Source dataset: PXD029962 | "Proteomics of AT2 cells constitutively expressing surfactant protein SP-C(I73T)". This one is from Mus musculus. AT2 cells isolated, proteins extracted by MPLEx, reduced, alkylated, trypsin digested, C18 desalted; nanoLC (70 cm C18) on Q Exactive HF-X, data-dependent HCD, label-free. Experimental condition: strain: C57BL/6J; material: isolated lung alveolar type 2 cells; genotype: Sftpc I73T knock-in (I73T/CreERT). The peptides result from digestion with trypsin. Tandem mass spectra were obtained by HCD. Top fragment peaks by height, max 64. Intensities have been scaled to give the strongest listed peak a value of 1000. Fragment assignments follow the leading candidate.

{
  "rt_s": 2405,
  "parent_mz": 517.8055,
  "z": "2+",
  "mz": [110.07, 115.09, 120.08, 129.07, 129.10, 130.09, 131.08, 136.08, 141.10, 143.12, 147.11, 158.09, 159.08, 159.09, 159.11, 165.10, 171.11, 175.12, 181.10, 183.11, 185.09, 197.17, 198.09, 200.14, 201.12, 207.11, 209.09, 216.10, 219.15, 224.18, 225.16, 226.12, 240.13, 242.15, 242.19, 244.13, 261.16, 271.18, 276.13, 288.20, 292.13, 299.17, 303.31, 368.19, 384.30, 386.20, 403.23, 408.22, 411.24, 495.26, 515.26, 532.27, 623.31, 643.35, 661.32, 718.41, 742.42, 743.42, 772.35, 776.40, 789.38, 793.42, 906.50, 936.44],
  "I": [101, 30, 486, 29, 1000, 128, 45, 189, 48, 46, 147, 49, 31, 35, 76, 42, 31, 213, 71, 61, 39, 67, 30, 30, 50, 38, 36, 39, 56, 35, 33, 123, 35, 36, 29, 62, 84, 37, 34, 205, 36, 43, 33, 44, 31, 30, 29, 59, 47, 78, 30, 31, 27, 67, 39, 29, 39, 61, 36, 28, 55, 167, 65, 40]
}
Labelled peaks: [(147.11, "y1"), (261.16, "y2"), (408.22, "y3"), (495.26, "y4"), (623.31, "y5"), (793.42, "y7"), (906.50, "y8"), (242.19, "b2"), (129.10, "y1-H2O"), (130.09, "y1-NH3"), (244.13, "y2-NH3"), (776.40, "y7-NH3"), (224.18, "b2-H2O"), (225.16, "b2-NH3"), (299.17, "int(GIQ)"), (386.20, "int(GIQS)"), (120.08, "Imm-F")]
Peptide candidates:
* KLGIQSFNK (confidence 0.99)
Mods: none
Calculated mass: 1033.5920 Da
Explained intensity: 49%
Protein match: Hematopoietic progenitor cell antigen CD34 (Cd34, Q64314)
Taxon: Mus musculus
Measured neutral mass: 1033.596 Da